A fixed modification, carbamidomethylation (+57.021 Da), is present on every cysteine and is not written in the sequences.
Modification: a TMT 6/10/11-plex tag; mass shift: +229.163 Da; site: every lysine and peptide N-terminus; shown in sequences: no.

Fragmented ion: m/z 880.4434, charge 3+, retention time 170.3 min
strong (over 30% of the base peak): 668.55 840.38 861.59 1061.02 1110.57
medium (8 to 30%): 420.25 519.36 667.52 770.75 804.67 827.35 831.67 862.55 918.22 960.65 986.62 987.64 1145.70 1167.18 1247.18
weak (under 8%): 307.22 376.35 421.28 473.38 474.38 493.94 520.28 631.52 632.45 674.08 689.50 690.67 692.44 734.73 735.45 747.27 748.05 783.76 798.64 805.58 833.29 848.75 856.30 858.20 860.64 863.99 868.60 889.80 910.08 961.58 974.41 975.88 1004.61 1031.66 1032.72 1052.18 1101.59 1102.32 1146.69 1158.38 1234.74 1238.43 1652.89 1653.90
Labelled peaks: 804.67 is b12 2+, 861.59 is b13 2+ +N, 918.22 is b14 2+ +I, 1145.70 is b18 2+, 1101.59 is y10-H2O
Candidates, best first:
#1 IVPDDFETM[Oxidation]LNSNINDLLMVT (toss-up)
Observed mass: 2638.308 Da

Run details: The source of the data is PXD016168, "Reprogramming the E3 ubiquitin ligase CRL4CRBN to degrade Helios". Source organism: Homo sapiens. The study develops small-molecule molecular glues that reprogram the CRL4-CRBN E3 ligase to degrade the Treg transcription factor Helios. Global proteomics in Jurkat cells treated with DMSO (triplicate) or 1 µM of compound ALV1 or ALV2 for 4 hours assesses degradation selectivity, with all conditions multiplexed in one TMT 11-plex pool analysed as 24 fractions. Experimental condition: run type: fraction series; strain: Jurkat; material: cells; health: T-cell acute lymphoblastic leukemia cell line; time: 4 hours; tmt channels: vehicle (DMSO) x3, ALV1 1 µM, ALV2 1 µM; fraction: 17. Digestion enzyme: trypsin. Which instrument and fragmentation? Orbitrap Fusion Lumos and CID. Fragment masses are of low resolution, good to about 0.5 m/z.